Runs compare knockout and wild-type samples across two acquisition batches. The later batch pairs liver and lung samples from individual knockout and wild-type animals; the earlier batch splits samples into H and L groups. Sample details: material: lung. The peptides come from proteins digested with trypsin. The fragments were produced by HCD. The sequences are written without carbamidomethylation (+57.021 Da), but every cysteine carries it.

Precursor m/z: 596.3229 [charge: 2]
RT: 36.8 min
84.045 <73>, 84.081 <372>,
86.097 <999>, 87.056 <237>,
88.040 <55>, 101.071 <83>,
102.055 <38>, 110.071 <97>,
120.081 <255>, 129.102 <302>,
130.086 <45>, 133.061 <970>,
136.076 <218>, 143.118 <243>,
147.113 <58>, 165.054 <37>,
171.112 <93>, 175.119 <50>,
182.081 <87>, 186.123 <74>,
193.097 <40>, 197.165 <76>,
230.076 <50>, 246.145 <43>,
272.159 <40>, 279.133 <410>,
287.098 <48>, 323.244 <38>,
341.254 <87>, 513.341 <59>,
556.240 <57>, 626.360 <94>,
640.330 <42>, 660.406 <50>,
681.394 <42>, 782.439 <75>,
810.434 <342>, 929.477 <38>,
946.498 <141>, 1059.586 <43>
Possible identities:
1. KVITAFNDGLN: very high
Modifications: none
Elemental formula: C53H86N14O17
Theoretical neutral mass: 1190.6295 Da
Precursor error: +1.4 ppm
Cleavages seen: 5 of 10
Peptide ends: one end was not made by the enzyme
Order not fixed by the main ion series: K1-I3, T4-A5, N7-G9
Matched peaks: imm. K-NH3 84.081, imm. L/I 86.097, imm. N 87.056, imm. D 88.040, imm. F 120.081, y1 133.061, internal-GL-CO 143.118, internal-GL 171.112, internal-ND 230.076, y2 246.145, internal-NDG 287.098, b3-H2O 323.244, b3 341.254, b5 513.341, b6 660.406, b9-NH3 929.477, b9 946.498, b10 1059.586